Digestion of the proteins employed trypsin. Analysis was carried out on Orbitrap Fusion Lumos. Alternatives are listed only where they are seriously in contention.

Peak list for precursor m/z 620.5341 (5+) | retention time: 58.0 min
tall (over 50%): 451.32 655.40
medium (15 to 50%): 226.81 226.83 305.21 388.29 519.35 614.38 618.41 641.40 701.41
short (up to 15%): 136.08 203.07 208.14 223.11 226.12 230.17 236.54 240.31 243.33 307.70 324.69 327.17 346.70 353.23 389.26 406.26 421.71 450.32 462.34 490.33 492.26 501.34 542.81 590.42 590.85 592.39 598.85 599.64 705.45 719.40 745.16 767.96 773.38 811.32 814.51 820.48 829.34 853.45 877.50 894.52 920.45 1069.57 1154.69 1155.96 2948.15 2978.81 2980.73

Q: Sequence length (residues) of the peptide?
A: It has 20 residues.

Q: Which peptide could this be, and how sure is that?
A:
1. [TMTpro]-TIVSDGK[TMTpro]PQTDNDTGM[Oxidation]ISYK[TMTpro] [99%]

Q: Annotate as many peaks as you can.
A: {"b7++": 655.40, "y1+": 451.32, "b2+": 519.35, "y3+": 701.41, "y2+": 614.38, "intact tag": 305.21, "b3+": 618.41, "immonium Y": 136.08, "b1+": 406.26, "y4+": 814.51, "internal GK[TMTpro]": 490.33, "internal PQ": 226.12, "b5+": 820.48, "internal PQT": 327.17, "y2++": 307.70, "b9++": 767.96, "internal SD": 203.07, "b6+": 877.50, "a3+": 590.42, "b2-H2O+": 501.34, "b4+": 705.45, "b15++": 1069.57, "internal GK[TMTpro]-CO": 462.34}

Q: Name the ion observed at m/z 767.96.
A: The peak at m/z 767.96 is the ion b9++, which here means the first 9 residues (TIVSDGKPQ), charge 2+.